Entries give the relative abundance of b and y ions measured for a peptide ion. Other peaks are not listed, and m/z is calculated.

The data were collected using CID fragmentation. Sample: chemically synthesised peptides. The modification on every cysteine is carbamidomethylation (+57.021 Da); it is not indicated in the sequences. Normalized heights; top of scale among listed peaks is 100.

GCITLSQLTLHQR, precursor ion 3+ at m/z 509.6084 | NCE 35
[655.383]=100 = y_11^2+
[598.841]=49 = y_10^2+
[218.059]=15 = b_2
[491.775]=11 = y_8^2+
[548.317]=8 = y_9^2+
[331.143]=7 = b_3
[432.191]=3 = b_4
[545.275]=3 = b_5
[448.259]=2 = y_7^2+
[632.307]=2 = b_6
[303.178]=1 = y_2
[327.688]=1 = y_5^2+
[440.236]=1 = y_3

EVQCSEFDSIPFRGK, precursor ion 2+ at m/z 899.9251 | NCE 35
[604.357]=100 = y_5
[804.473]=46 = y_7
[1066.568]=13 = y_9
[1195.611]=13 = y_10
[995.378]=12 = b_8
[835.404]=10 = y_14^2+
[717.441]=8 = y_6
[785.870]=7 = y_13^2+
[721.840]=6 = y_12^2+
[880.351]=6 = b_7
[919.500]=6 = y_8
[1282.643]=6 = y_11
[1442.673]=6 = y_12
[733.282]=3 = b_6
[1082.410]=3 = b_9
[507.304]=2 = y_4
[517.208]=2 = b_4
[826.872]=2 = b_14^2+
[1439.615]=2 = b_12
[1595.716]=2 = b_13
[1652.737]=2 = b_14
[357.177]=1 = b_3
[360.235]=1 = y_3
[641.825]=1 = y_11^2+
[798.362]=1 = b_13^2+

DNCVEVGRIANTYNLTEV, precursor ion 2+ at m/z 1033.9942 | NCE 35
[1114.531]=100 = b_10
[975.455]=81 = b_17^2+
[860.410]=77 = b_15^2+
[910.933]=62 = b_16^2+
[1492.685]=56 = b_13
[1329.622]=55 = b_12
[1228.574]=50 = b_11
[953.457]=33 = y_8
[930.410]=30 = b_8
[1043.494]=27 = b_9
[1350.701]=27 = y_12
[1719.812]=23 = b_15
[803.868]=22 = b_14^2+
[575.304]=19 = y_5
[738.367]=19 = y_6
[1606.728]=17 = b_14
[919.459]=16 = y_16^2+
[839.415]=14 = y_7
[1449.770]=12 = y_13
[976.481]=11 = y_17^2+
[1024.495]=11 = y_9
[1578.812]=11 = y_14
[348.177]=9 = y_3
[717.287]=9 = b_6
[618.219]=8 = b_5
[1137.579]=8 = y_10
[461.261]=6 = y_4
[557.769]=6 = b_10^2+
[489.176]=5 = b_4
[675.854]=5 = y_12^2+
[746.846]=5 = b_13^2+
[1293.680]=5 = y_11
[1820.860]=5 = b_16
[725.388]=3 = y_13^2+
[774.309]=3 = b_7
[789.910]=3 = y_14^2+
[390.108]=2 = b_3
[614.791]=2 = b_11^2+
[647.344]=2 = y_11^2+
[665.314]=2 = b_12^2+

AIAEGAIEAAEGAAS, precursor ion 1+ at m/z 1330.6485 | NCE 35
[1225.606]=100 = b_14
[1154.569]=85 = b_13
[1026.510]=22 = b_11
[1083.532]=22 = b_12
[897.468]=17 = b_10
[826.430]=13 = b_9
[755.393]=5 = b_8
[513.267]=2 = b_6
[626.351]=2 = b_7
[705.305]=2 = y_8
[1146.527]=2 = y_13
[1075.490]=1 = y_12

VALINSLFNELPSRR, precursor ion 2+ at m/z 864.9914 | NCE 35
[1554.864]=100 = b_14
[628.389]=88 = y_5
[609.833]=48 = y_10^2+
[779.939]=45 = y_13^2+
[815.457]=42 = y_14^2+
[1101.594]=42 = b_10
[723.397]=39 = y_12^2+
[666.855]=36 = y_11^2+
[515.305]=30 = y_4
[1018.543]=24 = y_8
[757.432]=21 = y_6
[598.356]=18 = b_6
[1332.702]=18 = y_11
[566.317]=15 = y_9^2+
[777.936]=15 = b_14^2+
[397.281]=12 = b_4
[711.440]=12 = b_7
[972.551]=12 = b_9
[1214.678]=12 = b_11
[1218.659]=12 = y_10
[284.197]=9 = b_3
[1131.627]=9 = y_9
[418.252]=6 = y_3
[511.324]=6 = b_5
[871.474]=6 = y_7
[436.241]=3 = y_7^2+
[509.775]=3 = y_8^2+
[858.508]=3 = b_8
[1445.786]=3 = y_12

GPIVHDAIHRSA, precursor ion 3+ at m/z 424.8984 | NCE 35
[503.265]=100 = y_9^2+
[559.807]=89 = y_10^2+
[504.293]=79 = b_5
[453.731]=61 = y_8^2+
[470.247]=31 = y_4
[327.688]=17 = y_6^2+
[155.081]=15 = b_2
[235.627]=14 = y_4^2+
[268.166]=13 = b_3
[385.201]=13 = y_7^2+
[333.188]=9 = y_3
[470.754]=9 = b_9^2+
[619.320]=9 = b_6
[769.395]=9 = y_7
[583.331]=8 = y_5
[654.368]=7 = y_6
[367.234]=6 = b_4
[608.333]=6 = y_11^2+
[292.169]=5 = y_5^2+
[402.224]=5 = b_8^2+
[690.357]=5 = b_7
[345.682]=4 = b_7^2+
[310.164]=3 = b_6^2+
[803.441]=3 = b_8
[548.804]=2 = b_10^2+

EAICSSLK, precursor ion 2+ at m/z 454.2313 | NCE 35
[434.261]=100 = y_4
[594.292]=95 = y_5
[354.191]=52 = y_6^2+
[147.113]=27 = y_1
[347.229]=21 = y_3
[707.376]=11 = y_6
[297.649]=10 = y_5^2+
[260.197]=6 = y_2
[201.087]=5 = b_2
[314.171]=4 = b_3
[389.710]=1 = y_7^2+
[761.350]=1 = b_7

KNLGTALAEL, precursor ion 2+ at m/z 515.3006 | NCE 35
[449.753]=100 = b_9^2+
[898.499]=66 = b_9
[769.457]=65 = b_8
[698.420]=53 = b_7
[243.145]=38 = b_2
[332.182]=22 = y_3
[385.232]=18 = b_8^2+
[261.145]=15 = y_2
[585.336]=14 = b_6
[445.266]=13 = y_4
[787.456]=11 = y_8
[356.229]=9 = b_3
[674.372]=9 = y_7
[617.350]=5 = y_6
[413.251]=4 = b_4
[349.713]=3 = b_7^2+

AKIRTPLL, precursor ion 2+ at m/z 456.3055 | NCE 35
[390.758]=100 = b_7^2+
[712.472]=60 = y_6
[599.388]=17 = y_5
[420.787]=14 = y_7^2+
[780.509]=13 = b_7
[200.139]=11 = b_2
[570.372]=8 = b_5
[342.239]=6 = y_3
[313.223]=5 = b_3
[443.286]=5 = y_4
[469.325]=5 = b_4
[667.425]=4 = b_6
[334.216]=3 = b_6^2+
[132.102]=2 = y_1
[245.186]=1 = y_2

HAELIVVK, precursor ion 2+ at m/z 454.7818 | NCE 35
[663.382]=100 = b_6
[700.460]=83 = y_6
[771.497]=74 = y_7
[762.451]=57 = b_7
[209.103]=50 = b_2
[564.314]=40 = b_5
[246.181]=31 = y_2
[147.113]=23 = y_1
[571.418]=17 = y_5
[345.250]=12 = y_3
[338.146]=8 = b_3
[332.195]=5 = b_6^2+

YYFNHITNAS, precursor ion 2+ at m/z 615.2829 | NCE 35
[562.762]=100 = b_9^2+
[903.432]=24 = y_8
[939.436]=17 = b_7
[527.243]=15 = b_8^2+
[838.388]=11 = b_6
[327.134]=10 = b_2
[1053.479]=9 = b_8
[756.363]=5 = y_7
[392.178]=4 = y_4
[588.245]=4 = b_4
[725.304]=4 = b_5
[291.130]=3 = y_3
[419.698]=3 = b_6^2+
[505.262]=3 = y_5
[452.220]=2 = y_8^2+
[470.222]=2 = b_7^2+
[474.202]=2 = b_3
[642.321]=2 = y_6
[1124.516]=2 = b_9
[533.751]=1 = y_9^2+
[1066.495]=1 = y_9

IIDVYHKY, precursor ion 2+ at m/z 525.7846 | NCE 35
[435.248]=100 = b_7^2+
[182.081]=61 = y_1
[869.488]=61 = b_7
[824.394]=28 = y_6
[227.175]=8 = b_2
[412.701]=8 = y_6^2+
[469.243]=8 = y_7^2+
[342.202]=6 = b_3
[610.298]=6 = y_4
[709.367]=6 = y_5
[741.393]=6 = b_6